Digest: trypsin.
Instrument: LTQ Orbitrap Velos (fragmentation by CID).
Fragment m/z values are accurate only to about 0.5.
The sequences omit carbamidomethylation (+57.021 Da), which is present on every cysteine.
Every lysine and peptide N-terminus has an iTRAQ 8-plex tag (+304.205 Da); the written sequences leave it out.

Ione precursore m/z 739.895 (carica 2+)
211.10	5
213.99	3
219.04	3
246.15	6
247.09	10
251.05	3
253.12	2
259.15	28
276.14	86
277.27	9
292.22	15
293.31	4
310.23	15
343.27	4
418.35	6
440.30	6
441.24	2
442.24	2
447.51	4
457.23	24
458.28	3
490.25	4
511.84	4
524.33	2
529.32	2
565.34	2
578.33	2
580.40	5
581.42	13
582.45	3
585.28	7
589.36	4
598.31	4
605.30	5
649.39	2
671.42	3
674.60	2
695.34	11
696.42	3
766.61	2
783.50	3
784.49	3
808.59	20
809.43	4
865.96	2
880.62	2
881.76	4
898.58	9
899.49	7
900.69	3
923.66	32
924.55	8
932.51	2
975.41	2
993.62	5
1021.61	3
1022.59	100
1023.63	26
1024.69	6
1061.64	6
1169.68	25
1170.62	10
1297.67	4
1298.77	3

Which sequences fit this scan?
LYNLDVFQY (very strong, 99%)

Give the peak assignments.
292.22 (y2-H2O) | 310.23 (y2) | 418.35 (b1) | 440.30 (y3-NH3) | 441.24 (y3-NH3+i) | 457.23 (y3) | 458.28 (y3+i) | 581.42 (b2) | 582.45 (b2+i) | 671.42 (y5) | 695.34 (b3) | 696.42 (b3+i) | 784.49 (y6) | 808.59 (b4) | 809.43 (b4+i) | 898.58 (y7) | 923.66 (b5) | 924.55 (b5+i) | 1022.59 (b6) | 1023.63 (b6+i) | 1061.64 (y8) | 1169.68 (b7) | 1170.62 (b7+i) | 1297.67 (b8) | 1298.77 (b8+i)

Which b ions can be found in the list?
b1, b2, b3, b4, b5, b6, b7 and b8.

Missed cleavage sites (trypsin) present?
No site was missed.

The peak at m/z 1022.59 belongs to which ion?
The peak at m/z 1022.59 is assigned to b6, which represents the first 6 residues (LYNLDV), charge 1+.

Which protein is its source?
Glucosidase II alpha subunit (Ganab, D3ZAN3, Rattus norvegicus), residues 301 to 309; it is shared, with other genes numbering 1.